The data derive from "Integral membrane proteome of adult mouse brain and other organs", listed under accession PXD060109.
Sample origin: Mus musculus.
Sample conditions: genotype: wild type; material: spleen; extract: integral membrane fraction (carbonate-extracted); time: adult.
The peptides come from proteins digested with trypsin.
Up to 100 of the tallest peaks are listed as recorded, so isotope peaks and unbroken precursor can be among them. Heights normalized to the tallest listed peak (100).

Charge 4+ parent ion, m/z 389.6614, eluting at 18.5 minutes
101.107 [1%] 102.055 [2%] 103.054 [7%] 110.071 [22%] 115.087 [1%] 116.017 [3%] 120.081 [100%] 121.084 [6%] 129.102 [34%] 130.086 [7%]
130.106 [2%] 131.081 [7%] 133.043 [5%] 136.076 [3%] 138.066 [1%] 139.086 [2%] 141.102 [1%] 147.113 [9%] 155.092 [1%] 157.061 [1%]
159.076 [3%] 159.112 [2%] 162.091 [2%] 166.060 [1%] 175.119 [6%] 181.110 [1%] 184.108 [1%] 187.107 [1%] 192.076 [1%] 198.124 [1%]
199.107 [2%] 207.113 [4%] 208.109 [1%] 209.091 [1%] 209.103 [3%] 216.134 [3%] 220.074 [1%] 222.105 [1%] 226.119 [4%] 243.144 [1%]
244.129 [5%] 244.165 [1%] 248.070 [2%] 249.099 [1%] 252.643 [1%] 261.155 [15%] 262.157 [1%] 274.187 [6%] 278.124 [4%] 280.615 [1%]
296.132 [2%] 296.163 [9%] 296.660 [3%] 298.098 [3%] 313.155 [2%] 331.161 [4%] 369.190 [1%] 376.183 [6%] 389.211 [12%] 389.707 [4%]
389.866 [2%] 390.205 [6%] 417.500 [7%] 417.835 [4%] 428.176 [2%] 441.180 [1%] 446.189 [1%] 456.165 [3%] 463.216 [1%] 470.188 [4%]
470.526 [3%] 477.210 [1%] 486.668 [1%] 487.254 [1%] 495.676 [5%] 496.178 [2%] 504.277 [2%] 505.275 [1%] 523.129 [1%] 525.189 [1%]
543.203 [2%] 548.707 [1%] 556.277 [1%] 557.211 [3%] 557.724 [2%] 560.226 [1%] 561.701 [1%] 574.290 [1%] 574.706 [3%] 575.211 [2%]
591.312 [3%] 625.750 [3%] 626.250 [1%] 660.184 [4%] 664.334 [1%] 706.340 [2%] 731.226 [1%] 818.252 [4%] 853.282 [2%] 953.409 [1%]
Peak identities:
| m/z | ion |
|---|---|
| 147.113 | y1 +K |
| 261.155 | y2 +N |
| 131.081 | y2++ |
| 376.183 | y3 +D |
| 504.277 | y4 +K |
| 252.643 | y4++ |
| 591.312 | y5 +S |
| 296.163 | y5++ |
| 706.340 | y6 +D |
| 953.409 | y8 +SC(cam) |
| 477.210 | y8++ |
| 557.211 | y9++ +C(cam) |
| 625.750 | y10++ +H |
| 417.500 | y10+++ |
| 441.180 | y11+++ +A |
| 470.188 | y12+++ +S |
| 222.105 | b4++ |
| 129.102 | y1-H2O |
| 130.086 | y1-NH3 |
| 243.144 | y2-H2O |
| 244.129 | y2-NH3 |
| 487.254 | y4-NH3 |
| 574.290 | y5-NH3 |
| 548.707 | y9-NH3++ |
| 207.113 | a2 |
| 159.076 | int. SA |
| 181.110 | int. AH-CO |
| 198.124 | int. SK-H2O |
| 209.103 | int. AH |
| 216.134 | int. SK |
| 220.074 | int. C(cam)S-CO |
| 248.070 | int. C(cam)S |
| 298.098 | int. HC(cam) |
| 331.161 | int. DSK |
| 446.189 | int. DSKD |
| 456.165 | int. SAHC(cam) |
| 523.129 | int. C(cam)SC(cam)D |
| 101.107 | immonium K |
| 110.071 | immonium H |
| 120.081 | immonium F |
| 133.043 | immonium C(cam) |
| 121.084 | immonium F iso1 |
| 130.106 | y1-H2O iso1 |
| 262.157 | y2 iso1 |
| 417.835 | y10+++ iso1 |
| 470.526 | y12+++ iso1 |
| 505.275 | y4 iso1 |
| 626.250 | y10++ iso1 |
Best candidate: FSAHC(cam)SC(cam)DSKDNK
Probability: 99%
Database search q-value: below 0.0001; Taxon: Mus musculus; Neutral mass: 1554.616 Da